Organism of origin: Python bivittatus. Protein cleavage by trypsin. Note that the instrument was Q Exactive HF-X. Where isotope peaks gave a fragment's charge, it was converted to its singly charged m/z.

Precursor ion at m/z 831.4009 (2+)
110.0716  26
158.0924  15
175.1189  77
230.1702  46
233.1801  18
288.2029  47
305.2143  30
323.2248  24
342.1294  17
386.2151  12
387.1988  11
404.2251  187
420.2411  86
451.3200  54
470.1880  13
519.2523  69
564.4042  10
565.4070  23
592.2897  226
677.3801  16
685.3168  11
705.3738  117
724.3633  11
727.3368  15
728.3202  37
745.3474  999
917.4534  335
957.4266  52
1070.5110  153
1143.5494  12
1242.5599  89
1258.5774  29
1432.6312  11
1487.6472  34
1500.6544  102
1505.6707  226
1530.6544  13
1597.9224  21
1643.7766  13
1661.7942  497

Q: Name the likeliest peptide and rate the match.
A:
1. (tmtpro)-N(deam)GDLPDPEDQTR (99%)

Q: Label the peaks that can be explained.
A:
mz,ion
158.09,y_1-17
175.12,y_1
305.21,tag ion
342.13,int(DPE)
386.22,y_3-18
387.20,y_3-17
404.23,y_3
420.24,b_1
470.19,int(PEDQ)
519.25,y_4
592.29,b_3
677.38,a_4
705.37,b_4
727.34,y_6-18
728.32,y_6-17
745.35,y_6
917.45,b_6
957.43,y_8
1070.51,y_9
1143.55,b_8
1242.56,y_11
1258.58,b_9
1661.79,parent

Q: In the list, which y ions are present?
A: y1, y3, y4, y6, y8, y9 and y11.

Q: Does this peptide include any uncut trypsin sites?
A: Zero.